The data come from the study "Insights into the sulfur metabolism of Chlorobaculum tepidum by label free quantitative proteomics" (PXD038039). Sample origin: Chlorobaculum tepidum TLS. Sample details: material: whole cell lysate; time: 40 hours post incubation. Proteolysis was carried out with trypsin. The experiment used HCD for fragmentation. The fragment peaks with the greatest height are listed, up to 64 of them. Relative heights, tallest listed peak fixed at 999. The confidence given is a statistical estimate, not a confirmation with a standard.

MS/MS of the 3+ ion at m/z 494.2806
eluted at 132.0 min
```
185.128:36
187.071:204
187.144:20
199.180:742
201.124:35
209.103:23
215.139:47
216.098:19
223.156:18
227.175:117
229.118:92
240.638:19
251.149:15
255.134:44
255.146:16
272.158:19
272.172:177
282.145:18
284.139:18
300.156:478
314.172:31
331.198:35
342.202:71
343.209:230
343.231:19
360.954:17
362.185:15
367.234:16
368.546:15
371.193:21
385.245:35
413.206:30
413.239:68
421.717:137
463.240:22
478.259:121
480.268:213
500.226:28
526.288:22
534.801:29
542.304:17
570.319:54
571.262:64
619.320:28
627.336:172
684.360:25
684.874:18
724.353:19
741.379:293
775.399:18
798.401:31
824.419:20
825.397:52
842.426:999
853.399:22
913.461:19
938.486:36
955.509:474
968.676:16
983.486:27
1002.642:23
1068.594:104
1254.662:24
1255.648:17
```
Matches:
#1 IIDALITNFHAPR	99%
Monoisotopic mass: 1479.8198 Da | Mass error: +0.1 ppm | Matched intensity: 91% | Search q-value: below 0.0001 | Organism: Chlorobaculum tepidum | Precursor neutral mass: 1479.820 Da
Marked peaks: internal-AL (185.13), internal-DA (187.07), internal-IT-CO (187.14), a2+ (199.18), internal-ID-CO (201.12), internal-HA (209.10), internal-IT (215.14), internal-TN (216.10), b2+ (227.18), internal-ID (229.12), y4++ (240.64), y2-NH3+ (255.15), y2+ (272.17), internal-IDA (300.16), y5++ (314.17), b3+ (342.20), y3+ (343.21), y6++ (371.19), a4+ (385.25), y7-NH3++ (413.21), b4+ (413.24), y7++ (421.72), y4-NH3+ (463.24), y8++ (478.26), y4+ (480.27), internal-TNFH (500.23), y9-NH3++ (526.29), y9++ (534.80), y10++ (570.32), y11-NH3++ (619.32), y5+ (627.34), y6-NH3+ (724.35), y6+ (741.38), y7-H2O+ (824.42), y7-NH3+ (825.40), y7+ (842.43), y8-NH3+ (938.49), y8+ (955.51), y9+ (1068.59), y11+ (1254.66)